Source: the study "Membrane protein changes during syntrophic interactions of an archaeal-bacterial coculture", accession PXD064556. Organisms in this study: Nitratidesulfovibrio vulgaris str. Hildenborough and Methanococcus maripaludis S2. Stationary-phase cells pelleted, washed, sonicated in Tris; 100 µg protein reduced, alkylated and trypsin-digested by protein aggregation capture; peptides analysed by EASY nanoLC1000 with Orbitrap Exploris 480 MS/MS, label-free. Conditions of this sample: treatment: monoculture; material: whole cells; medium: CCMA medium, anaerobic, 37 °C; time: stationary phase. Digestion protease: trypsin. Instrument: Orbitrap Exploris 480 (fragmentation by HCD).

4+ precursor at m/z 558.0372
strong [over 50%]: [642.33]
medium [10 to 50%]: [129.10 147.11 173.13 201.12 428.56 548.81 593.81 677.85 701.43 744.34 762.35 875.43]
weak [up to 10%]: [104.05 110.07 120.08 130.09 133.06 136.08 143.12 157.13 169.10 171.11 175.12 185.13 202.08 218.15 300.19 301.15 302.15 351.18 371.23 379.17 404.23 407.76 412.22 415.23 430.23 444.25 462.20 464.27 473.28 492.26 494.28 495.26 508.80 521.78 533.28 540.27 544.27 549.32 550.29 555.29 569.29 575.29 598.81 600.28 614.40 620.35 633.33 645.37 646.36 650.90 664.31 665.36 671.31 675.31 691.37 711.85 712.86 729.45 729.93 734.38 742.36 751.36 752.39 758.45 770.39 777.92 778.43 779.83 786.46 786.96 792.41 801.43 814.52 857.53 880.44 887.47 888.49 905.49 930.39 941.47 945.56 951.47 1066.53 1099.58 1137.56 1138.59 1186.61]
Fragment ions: 104.05 is imm. M | 110.07 is imm. H | 129.10 is y1-H2O | 130.09 is y1-NH3 | 147.11 is y1 | 157.13 is internal LA-CO | 169.10 is internal AP | 185.13 is internal LA | 201.12 is y2-NH3 | 202.08 is b2 | 218.15 is y2 | 301.15 is b3 | 379.17 is internal PSGH | 404.23 is y3 | 412.22 is b4-NH3 | 428.56 is y11+++ | 444.25 is y7-H2O++ | 462.20 is internal KDMS | 492.26 is internal PSGHL | 521.78 is y8++ | 533.28 is y4 | 544.27 is b5 | 550.29 is y9++ | 593.81 is y10++ | 620.35 is internal PSGHLK | 633.33 is y11-H2O++ | 642.33 is y11++ | 664.31 is y5 | 675.31 is b6 | 677.85 is y12++ | 744.34 is b7-H2O | 762.35 is b7 | 792.41 is y6 | 875.43 is b8 | 905.49 is y7 | 1099.58 is y9 | 1186.61 is y10
Match: SNVKDMSLAPSGHLKMEWAK
ID confidence: 99%
Could also be: n/a
PTMs: none | Theoretical neutral mass: 2228.1082 Da | Error: +5.2 ppm | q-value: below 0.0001 | Source protein: S-inosyl-L-homocysteine hydrolase (ahcY, Q6LYR8) | Location: 2-21 | Stretches of unproven order: S1-N2, K4-D5